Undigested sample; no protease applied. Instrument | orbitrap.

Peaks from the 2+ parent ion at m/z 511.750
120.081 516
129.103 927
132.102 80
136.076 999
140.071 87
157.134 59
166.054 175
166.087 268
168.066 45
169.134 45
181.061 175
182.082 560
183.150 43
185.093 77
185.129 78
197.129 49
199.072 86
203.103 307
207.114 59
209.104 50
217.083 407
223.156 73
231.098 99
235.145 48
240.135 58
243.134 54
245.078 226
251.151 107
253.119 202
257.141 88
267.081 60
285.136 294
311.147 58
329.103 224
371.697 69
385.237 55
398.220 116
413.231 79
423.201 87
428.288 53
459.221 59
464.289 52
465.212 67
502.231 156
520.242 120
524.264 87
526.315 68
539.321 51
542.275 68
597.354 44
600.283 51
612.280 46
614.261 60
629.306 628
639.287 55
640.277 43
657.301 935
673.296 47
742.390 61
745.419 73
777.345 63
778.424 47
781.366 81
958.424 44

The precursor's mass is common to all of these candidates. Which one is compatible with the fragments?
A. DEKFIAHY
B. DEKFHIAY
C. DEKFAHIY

Option B: DEKFHIAY. Matched b and y ion counts: 4 for A, 6 for B and 4 for C.

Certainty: 99%
Fragment matches:
120.081  F immonium
136.076  Y immonium
157.134  int IA-28
182.082  y1
185.129  int IA
217.083  a2
223.156  int HI-28
245.078  b2
251.151  int HI
253.119  y2
257.141  int FH-28
285.136  int FH
398.220  int FHI
413.231  int KFH
502.231  b4-18
520.242  b4
526.315  int KFHI
542.275  int EKFH
629.306  a5
639.287  b5-18
640.277  b5-17
657.301  b5
778.424  y6